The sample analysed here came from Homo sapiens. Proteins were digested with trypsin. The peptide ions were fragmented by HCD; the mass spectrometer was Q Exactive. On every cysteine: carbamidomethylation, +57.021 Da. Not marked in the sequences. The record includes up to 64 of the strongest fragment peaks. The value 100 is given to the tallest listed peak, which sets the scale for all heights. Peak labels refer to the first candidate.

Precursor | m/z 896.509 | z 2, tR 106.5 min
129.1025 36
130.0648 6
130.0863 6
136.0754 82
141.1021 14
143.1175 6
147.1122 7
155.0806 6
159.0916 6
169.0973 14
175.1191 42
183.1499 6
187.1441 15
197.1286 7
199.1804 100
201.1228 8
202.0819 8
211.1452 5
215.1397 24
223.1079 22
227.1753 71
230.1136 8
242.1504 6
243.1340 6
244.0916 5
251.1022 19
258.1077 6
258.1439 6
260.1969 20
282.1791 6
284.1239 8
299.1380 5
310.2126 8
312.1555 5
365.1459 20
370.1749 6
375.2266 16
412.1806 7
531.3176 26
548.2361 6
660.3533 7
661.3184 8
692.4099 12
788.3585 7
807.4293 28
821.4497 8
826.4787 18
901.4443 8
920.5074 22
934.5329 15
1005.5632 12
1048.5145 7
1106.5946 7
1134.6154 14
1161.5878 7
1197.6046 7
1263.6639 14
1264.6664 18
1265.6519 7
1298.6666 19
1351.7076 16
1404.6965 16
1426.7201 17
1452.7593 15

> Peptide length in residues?
It has 17 residues.

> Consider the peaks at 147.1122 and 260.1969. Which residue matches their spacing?
Gap of 113.0847 observed, consistent with residue mass 113.0841 for leucine or isoleucine (L/I).

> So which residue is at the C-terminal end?
Lysine (K).

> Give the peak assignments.
147.1122 (y1 +K), 260.1969 (y2 +I), 375.2266 (y3 +D), 531.3176 (y5 +GV), 660.3533 (y6 +E), 807.4293 (y7 +F), 920.5074 (y8 +I), 1106.5946 (y10 +SV), 1264.6664 (y12 +SA), 1351.7076 (y13 +S), 1452.7593 (y14 +T), 227.1753 (b2 +LI), 129.1025 (y1-H2O), 130.0863 (y1-NH3), 199.1804 (a2), 258.1439 (int ASV)

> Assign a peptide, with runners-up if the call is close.
LILTSSASVIFEGVDIK (0.99)

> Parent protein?
Sterol-4-alpha-carboxylate 3-dehydrogenase, decarboxylating (NSDHL, Q15738), residues 140 to 156.

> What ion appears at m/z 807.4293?
m/z 807.4293 is due to y7, that is, the last 7 residues (FEGVDIK), charge 1+.